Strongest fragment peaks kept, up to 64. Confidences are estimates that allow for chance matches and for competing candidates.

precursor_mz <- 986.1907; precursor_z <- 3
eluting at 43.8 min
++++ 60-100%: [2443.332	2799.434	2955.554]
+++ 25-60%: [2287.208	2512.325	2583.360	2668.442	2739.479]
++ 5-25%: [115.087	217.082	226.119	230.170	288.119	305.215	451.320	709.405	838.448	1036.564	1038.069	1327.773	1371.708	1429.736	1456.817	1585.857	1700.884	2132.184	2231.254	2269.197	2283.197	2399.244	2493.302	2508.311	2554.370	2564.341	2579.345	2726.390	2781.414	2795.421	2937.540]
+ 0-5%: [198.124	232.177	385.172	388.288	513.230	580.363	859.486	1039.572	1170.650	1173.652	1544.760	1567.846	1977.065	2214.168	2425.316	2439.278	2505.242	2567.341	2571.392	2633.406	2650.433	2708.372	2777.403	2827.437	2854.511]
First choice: TDAPQPDVK[+304.2071]DEEGK[+304.2071]EEEK[+304.2071] (prob. 90%)
PTMs: a TMTpro tag on K9, a TMTpro tag on K14 and a TMTpro tag on K18 | Calculated mass: 2955.5495 Da | Precursor error: +0.3 ppm | Backbone bonds with an ion: 12 of 17 | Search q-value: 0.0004 | Source protein: Calnexin (Canx, P35565) | Location: 518-535 | Taxon: Rattus norvegicus | Measured neutral mass: 2955.550 Da | Order not fixed by the main ion series: T1-D2, P6-K9, G13-K14
Identified fragments: 451.320 = y1 +K[+304.2071], 580.363 = y2 +E, 709.405 = y3 +E, 838.448 = y4 +E, 1327.773 = y6 +GK[+304.2071], 1456.817 = y7 +E, 1585.857 = y8 +E, 1700.884 = y9 +D, 217.082 = b2 +TD, 288.119 = b3 +A, 385.172 = b4 +P, 513.230 = b5 +Q, 1371.708 = b10, 1567.846 = y8-H2O, 2554.370 = y14-H2O, 305.215 = intact tag

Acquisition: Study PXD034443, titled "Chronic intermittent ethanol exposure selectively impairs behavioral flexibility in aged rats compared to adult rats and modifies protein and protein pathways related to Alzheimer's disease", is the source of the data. The sample was sourced from Rattus norvegicus. Conditions of this sample: material: hippocampus; time: young adult (8 weeks old at start); tmt mix: ethanol gavage and water gavage rats; fraction: 5. Digest: trypsin. Instrument used: Q Exactive HF.